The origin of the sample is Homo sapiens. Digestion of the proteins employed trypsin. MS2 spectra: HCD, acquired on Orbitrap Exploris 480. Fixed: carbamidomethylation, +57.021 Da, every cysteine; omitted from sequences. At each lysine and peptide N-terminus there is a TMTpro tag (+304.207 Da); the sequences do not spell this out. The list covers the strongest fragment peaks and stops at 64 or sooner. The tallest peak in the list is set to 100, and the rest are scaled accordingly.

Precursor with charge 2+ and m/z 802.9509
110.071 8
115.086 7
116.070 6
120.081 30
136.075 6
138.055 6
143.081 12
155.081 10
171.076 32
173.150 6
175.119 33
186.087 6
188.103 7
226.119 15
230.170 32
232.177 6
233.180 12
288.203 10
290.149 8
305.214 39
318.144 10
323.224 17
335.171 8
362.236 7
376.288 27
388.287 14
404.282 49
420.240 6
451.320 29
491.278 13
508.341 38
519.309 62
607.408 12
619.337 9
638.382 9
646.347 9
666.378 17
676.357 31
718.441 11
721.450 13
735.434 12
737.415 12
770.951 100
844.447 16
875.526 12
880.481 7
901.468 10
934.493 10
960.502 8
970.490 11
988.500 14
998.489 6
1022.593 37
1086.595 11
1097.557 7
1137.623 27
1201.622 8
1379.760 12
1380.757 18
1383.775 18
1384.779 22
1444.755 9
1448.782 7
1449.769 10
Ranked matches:
1. VN[Deamidated]FAM[Oxidation]NVGK [very high, 99%]
Mass error: -1.0 ppm | Taxon: Homo sapiens | Neutral mass: 1603.887 Da | Stretches of unproven order: none
Matched peaks:
y(1)	451.320
y(2)	508.341
y(3)	607.408
y(4)	721.450
y(7)	1086.595
y(8)	1201.622
b(1)	404.282
b(2)	519.309
b(3)	666.378
b(4)	737.415
b(6)	998.489
b(7)	1097.557
y(6)-CH4SO	875.526
y(7)-CH4SO	1022.593
y(8)-CH4SO	1137.623
b(6)-CH4SO	934.493
a(1)	376.288
a(3)	638.382
parent-CH4SO 2+	770.951
F immonium	120.081
tag ion	305.214